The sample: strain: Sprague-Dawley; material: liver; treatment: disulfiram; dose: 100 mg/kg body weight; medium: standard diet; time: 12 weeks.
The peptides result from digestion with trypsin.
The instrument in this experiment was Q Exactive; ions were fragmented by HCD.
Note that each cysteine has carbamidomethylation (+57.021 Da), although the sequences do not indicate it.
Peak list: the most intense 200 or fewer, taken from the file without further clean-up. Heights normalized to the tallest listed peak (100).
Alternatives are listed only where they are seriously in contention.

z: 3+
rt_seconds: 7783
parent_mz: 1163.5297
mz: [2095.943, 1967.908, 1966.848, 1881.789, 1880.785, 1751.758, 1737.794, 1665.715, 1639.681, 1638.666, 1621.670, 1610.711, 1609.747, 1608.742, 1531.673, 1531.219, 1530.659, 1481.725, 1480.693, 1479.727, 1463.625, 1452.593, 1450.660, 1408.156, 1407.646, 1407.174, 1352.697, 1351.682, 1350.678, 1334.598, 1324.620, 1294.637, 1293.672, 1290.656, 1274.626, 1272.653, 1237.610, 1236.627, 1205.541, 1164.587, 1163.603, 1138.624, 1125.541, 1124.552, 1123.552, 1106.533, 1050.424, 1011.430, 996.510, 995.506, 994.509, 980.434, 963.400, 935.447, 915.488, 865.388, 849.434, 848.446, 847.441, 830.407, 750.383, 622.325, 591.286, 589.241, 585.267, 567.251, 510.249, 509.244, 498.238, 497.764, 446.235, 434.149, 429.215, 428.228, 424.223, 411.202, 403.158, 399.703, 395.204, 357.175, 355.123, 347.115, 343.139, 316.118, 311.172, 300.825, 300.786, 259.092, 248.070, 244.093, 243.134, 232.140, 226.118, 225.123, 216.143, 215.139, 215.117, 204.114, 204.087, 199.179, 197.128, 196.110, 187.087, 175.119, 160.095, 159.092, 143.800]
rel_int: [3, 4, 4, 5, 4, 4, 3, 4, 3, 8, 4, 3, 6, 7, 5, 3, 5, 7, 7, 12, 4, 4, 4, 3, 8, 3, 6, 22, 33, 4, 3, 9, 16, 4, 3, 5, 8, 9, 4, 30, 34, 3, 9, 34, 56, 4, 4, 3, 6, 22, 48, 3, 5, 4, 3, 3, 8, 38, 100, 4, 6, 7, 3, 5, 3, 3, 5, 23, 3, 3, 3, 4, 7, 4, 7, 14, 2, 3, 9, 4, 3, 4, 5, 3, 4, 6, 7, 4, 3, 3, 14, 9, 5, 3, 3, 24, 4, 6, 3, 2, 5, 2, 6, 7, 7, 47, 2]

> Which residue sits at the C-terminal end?
Arginine, R.

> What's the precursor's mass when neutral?
From (m/z − 1.00728) × 3 we get 3487.567 Da.

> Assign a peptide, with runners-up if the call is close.
EIWCSPENLHQEDLEEEGGIEFPQINYGR (confidence 0.99)

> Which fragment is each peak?
imm. W at 159.092; imm. W 13C at 160.095; y_1 at 175.119; y_2-NH3 at 215.117; a_2 at 215.139; a_2 13C at 216.143; b_2-H2O at 225.123; internal-PQ at 226.118; y_2 at 232.140; b_2 at 243.134; internal-EN at 244.093; internal-CS at 248.070; internal-EE at 259.092; internal-WC at 347.115; internal-ENL at 357.175; y_3 at 395.204; b_3-H2O at 411.202; y_7(2+) at 424.223; b_3 at 429.215; internal-WCS at 434.149; y_8(2+) at 497.764; y_4 at 509.244; y_4 13C at 510.249; b_4 at 589.241; internal-PENLH at 591.286; y_5 at 622.325; y_6 at 750.383; y_7-NH3 at 830.407; y_7 at 847.441; y_7 13C at 848.446; y_8 at 994.509; y_8 13C at 995.506; y_8 13C2 at 996.510; y_9-NH3 at 1106.533; y_9 at 1123.552; y_9 13C at 1124.552; y_10 at 1236.627; y_11 at 1293.672; y_12 at 1350.678; y_12 13C at 1351.682; y_24(2+) at 1407.174; y_25(2+) at 1450.660; y_13 at 1479.727; y_26(2+) at 1530.659; y_14 at 1608.742; y_14 13C at 1609.747; b_13-NH3 at 1621.670; b_13 at 1638.666; b_13 13C at 1639.681; y_15 at 1737.794; b_14 at 1751.758; b_15 at 1880.785; b_15 13C at 1881.789

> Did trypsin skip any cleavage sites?
Missed cleavages: none.

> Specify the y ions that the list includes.
y1, y2, y3, y4, y5, y6, y7, y8, y9, y10, y11, y12, y13, y14, y15, y24, y25 and y26.

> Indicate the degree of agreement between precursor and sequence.
By calculation the m/z is 1163.5282, which means an error of +1.3 ppm.